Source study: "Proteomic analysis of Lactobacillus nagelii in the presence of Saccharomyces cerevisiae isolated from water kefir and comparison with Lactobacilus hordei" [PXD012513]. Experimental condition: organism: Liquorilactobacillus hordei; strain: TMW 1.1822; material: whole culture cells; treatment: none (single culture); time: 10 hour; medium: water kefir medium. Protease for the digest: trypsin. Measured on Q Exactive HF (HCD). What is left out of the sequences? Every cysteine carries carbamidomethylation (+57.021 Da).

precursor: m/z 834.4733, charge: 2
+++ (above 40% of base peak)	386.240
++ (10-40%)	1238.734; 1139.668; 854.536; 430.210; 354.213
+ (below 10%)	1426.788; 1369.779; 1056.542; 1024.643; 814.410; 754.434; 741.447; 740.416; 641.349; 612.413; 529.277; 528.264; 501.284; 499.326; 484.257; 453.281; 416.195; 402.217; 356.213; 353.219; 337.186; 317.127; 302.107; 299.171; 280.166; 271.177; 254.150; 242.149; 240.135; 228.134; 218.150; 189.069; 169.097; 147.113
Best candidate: AGLGMVDGILELIPAAK
Match confidence: very strong
Elemental formula: C75H130N18O22S; Calculated monoisotopic mass: 1666.9328 Da; Error: -0.4 ppm; Explained intensity: 80%; Bond coverage: 12 of 16; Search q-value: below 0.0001; Order not fixed by the main ion series: A1-L3, G8-I9, P14-A15
Fragment matches: {"147.113": "y1", "169.097": "int. PA", "189.069": "int. GM", "218.150": "y2", "228.134": "int. GLG", "240.135": "int. PAA", "242.149": "b3", "271.177": "y3-18", "299.171": "b4", "353.219": "int. IPAA", "386.240": "y4", "402.217": "a5", "430.210": "b5", "499.326": "y5", "501.284": "a6", "529.277": "b6", "612.413": "y6", "741.447": "y7", "814.410": "b9", "854.536": "y8", "1024.643": "y10", "1056.542": "b11", "1139.668": "y11", "1238.734": "y12", "1369.779": "y13", "1426.788": "y14"}